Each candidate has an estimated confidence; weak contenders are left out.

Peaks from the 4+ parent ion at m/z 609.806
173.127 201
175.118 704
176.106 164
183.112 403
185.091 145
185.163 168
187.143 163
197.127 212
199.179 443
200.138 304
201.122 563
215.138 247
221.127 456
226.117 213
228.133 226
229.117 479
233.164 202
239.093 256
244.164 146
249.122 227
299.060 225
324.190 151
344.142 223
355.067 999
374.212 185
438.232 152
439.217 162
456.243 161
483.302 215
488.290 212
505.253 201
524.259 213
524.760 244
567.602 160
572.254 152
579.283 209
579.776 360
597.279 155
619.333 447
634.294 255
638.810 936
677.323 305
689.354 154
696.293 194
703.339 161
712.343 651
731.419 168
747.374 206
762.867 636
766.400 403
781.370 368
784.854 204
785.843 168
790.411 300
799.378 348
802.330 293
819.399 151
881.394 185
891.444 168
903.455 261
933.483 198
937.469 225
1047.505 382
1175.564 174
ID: QVLDLDDLTFTQGSHFMANKR (prob. 0.99)
PTMs: none; Molecular formula: C106H166N30O34S; Calculated monoisotopic mass: 2435.1903 Da; Intensity explained: 57%; Backbone bonds with an ion: 13 of 20; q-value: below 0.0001; Protein's organism: Sparus aurata
Fragment assignments:
175.118  y1
187.143  int. LT-CO
197.127  int. LT-H2O
200.138  a2
201.122  int. LD-CO
215.138  int. LT
221.127  int. TF-CO
228.133  b2
229.117  int. LD
249.122  int. TF
324.190  b3-NH3
344.142  int. DLD
438.232  b4-H2O
439.217  b4-NH3
456.243  b4
488.290  y4
524.259  y9++
524.760  y9++ isotope
579.283  y10-H2O++
579.776  y10-NH3++
619.333  y5
638.810  y11++
703.339  y12-H2O++
712.343  y12++
762.867  y13++
766.400  y6
781.370  b7-H2O
799.378  b7
903.455  y7
1047.505  y9
1175.564  y10

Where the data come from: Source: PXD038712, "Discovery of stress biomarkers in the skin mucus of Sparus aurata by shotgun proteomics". The sample under study is from Sparus aurata. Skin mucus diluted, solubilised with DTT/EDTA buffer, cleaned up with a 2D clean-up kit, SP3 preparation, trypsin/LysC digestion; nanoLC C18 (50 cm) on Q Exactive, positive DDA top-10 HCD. Sample details: material: skin mucus; treatment: hypoxia. Digestion protease: trypsin. Mass spectrometer: Q Exactive.